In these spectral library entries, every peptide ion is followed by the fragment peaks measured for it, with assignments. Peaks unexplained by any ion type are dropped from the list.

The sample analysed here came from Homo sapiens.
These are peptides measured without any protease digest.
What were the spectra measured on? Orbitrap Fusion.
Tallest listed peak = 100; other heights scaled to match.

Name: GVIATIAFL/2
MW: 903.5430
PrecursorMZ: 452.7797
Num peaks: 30
86.096 100 immonium L/I
120.081 90 immonium F
129.102 29 a2
132.102 43 y1
157.097 11 b2
157.134 3 internal IA-CO
173.092 5 internal AT
185.129 5 internal IA
187.145 6 internal TI-CO
191.118 7 internal AF-CO
215.139 3 internal TI
219.113 10 internal AF
268.166 16 internal IAT-H2O
270.181 13 b3
279.171 33 y2
286.176 8 internal IAT
332.198 4 y3-H2O
341.219 7 b4
357.214 9 internal ATIA
424.255 7 b5-H2O
442.267 8 b5
537.341 10 b6-H2O
555.352 8 b6
608.378 22 b7-H2O
617.368 6 y6-H2O
626.388 14 b7
635.378 4 y6
748.464 13 y7
755.445 19 b8-H2O
773.455 11 b8
Chance of being right: 99%

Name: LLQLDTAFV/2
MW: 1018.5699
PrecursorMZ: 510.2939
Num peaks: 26
84.044 4 immonium Q-NH3
86.096 36 immonium L/I
101.070 6 immonium Q
118.086 43 y1
120.080 100 immonium F
173.092 3 internal TA
199.180 8 a2
227.175 6 b2
242.150 6 internal LQ
265.155 31 y2
288.118 2 internal DTA
355.234 11 b3
357.176 5 internal QLD
401.205 2 internal LDTA
437.239 6 y4
470.261 3 internal LQLD
501.285 4 p-H2O++
583.345 5 b5
666.382 5 b6-H2O
684.393 9 b6
737.419 19 b7-H2O
755.430 53 b7
793.409 5 y7
884.484 11 b8-H2O
902.499 57 b8
1019.571 9 p
Chance of being right: 99%

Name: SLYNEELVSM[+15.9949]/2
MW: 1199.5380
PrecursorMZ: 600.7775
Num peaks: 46
86.095 8 immonium L/I
102.055 2 immonium E
136.076 19 immonium Y
166.053 35 y1
173.129 21 a2
189.087 21 y2-CH4SO
201.124 10 b2
235.075 9 y2-H2O
244.093 7 internal NE
253.086 100 y2
259.093 2 internal EE
278.114 7 internal YN
334.143 2 y3-H2O
346.178 2 b3-H2O
352.154 19 y3
355.125 2 internal NEE-H2O
364.188 4 b3
372.178 2 internal EEL
373.135 10 internal NEE
407.157 5 internal YNE
465.238 15 y4
478.231 3 b4
486.220 5 internal NEEL
536.199 5 internal YNEE
589.262 4 b5-H2O
590.248 3 b5-NH3
592.269 3 p-NH3++
594.280 11 y5
607.273 12 b5
718.305 5 b6-H2O
719.292 6 b6-NH3
723.324 3 y6
736.315 20 b6
821.402 3 a7
831.388 9 b7-H2O
832.374 12 b7-NH3
837.365 5 y7
849.399 21 b7
920.473 2 a8
930.457 13 b8-H2O
931.447 18 b8-NH3
948.467 58 b8
982.420 2 y8-H2O
1000.431 12 y8
1035.499 12 b9
1200.548 27 p
Chance of being right: 99%

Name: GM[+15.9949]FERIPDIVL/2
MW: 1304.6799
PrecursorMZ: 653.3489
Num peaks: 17
120.080 4 immonium F
132.102 3 y1
205.064 2 b2
231.170 8 y2
326.171 4 internal IPD
481.723 4 b8++
556.335 3 y5
573.278 2 b5-CH4SO
637.278 4 b5
750.359 9 b6
898.442 26 b8-CH4SO
962.440 29 b8
1011.529 4 b9-CH4SO
1075.523 58 b9
1101.629 4 y9
1174.595 54 b10
1305.688 100 p
Chance of being right: 99%

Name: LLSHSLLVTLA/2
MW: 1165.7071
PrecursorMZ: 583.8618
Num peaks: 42
86.096 43 immonium L/I
110.071 6 immonium H
183.113 5 internal LS-H2O
187.144 17 internal TL-CO
197.104 2 internal SH-CO
199.181 4 a2
201.124 3 internal LS
203.139 21 y2
207.088 2 internal SH-H2O
215.139 15 internal TL
225.099 8 internal SH
227.176 2 b2
294.120 2 internal SHS-H2O
296.197 3 b3-H2O
304.187 17 y3
312.131 4 internal SHS
314.208 3 b3
338.183 3 internal LSH
403.255 3 y4
423.272 3 a4
425.215 6 internal LSHS
433.258 2 b4-H2O
451.267 6 b4
510.304 4 a5
520.289 10 b5-H2O
538.300 15 b5
623.387 5 a6
633.372 17 b6-H2O
651.383 28 b6
736.471 5 a7
746.457 6 b7-H2O
764.467 44 b7
835.542 2 a8
845.525 6 b8-H2O
863.535 76 b8
936.591 4 a9
946.572 94 b9-H2O
964.582 100 b9
1049.672 9 a10
1059.658 79 b10-H2O
1077.668 38 b10
1166.716 85 p
Chance of being right: 99%

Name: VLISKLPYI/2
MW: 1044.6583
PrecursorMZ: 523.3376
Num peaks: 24
84.081 6 immonium K-NH3
86.097 67 immonium L/I
132.102 14 y1
136.076 11 immonium Y
185.165 44 a2
201.124 4 internal IS
213.160 40 b2
216.135 7 internal SK
233.129 10 internal PY-CO
261.124 10 internal PY
295.166 8 y2
326.245 4 b3
329.219 5 internal ISK
392.219 26 y3
442.304 15 internal LISK
505.303 8 y4
633.398 3 y5
654.456 6 b6
702.422 5 y6-H2O
720.431 35 y6
833.515 100 y7
914.572 11 b8
946.597 5 y8
1045.669 94 p
Chance of being right: 99%